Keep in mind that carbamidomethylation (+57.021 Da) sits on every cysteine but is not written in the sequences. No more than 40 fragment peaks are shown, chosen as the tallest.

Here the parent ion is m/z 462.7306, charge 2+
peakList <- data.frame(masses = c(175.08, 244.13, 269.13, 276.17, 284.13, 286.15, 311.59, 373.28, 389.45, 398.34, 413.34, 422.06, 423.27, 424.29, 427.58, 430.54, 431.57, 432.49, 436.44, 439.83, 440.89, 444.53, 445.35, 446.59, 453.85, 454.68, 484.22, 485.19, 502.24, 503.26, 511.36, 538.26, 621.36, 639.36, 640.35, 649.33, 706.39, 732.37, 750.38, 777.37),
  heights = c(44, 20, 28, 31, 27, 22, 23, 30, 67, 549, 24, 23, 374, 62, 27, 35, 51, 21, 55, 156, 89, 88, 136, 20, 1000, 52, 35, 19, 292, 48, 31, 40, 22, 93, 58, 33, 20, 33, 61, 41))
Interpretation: ERTDFTR (0.99)
PTMs: none
Chemical formula: C38H61N13O14
Calculated monoisotopic mass: 923.4461 Da
Matched intensity: 72%
From protein: General stress protein Ctc (ctc, P14194)
Residues: 8-14
Order not fixed by the main ion series: none
Peak assignments:
mz,ion
175.08,y1
269.13,b2-NH3
276.17,y2
286.15,b2
398.34,y6(2+)
423.27,y3
424.29,y3 isotope
453.85,precursor-H2O(2+)
484.22,b4-H2O
502.24,b4
503.26,b4 isotope
538.26,y4
639.36,y5
649.33,b5
732.37,b6-H2O
750.38,b6
777.37,y6-H2O

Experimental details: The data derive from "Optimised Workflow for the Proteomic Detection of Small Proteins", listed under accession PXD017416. Material from Bacillus subtilis subsp. subtilis str. 168 was analysed. Digest: trypsin. How were the ions fragmented? By CID. Fragment masses are of low resolution, good to about 0.5 m/z.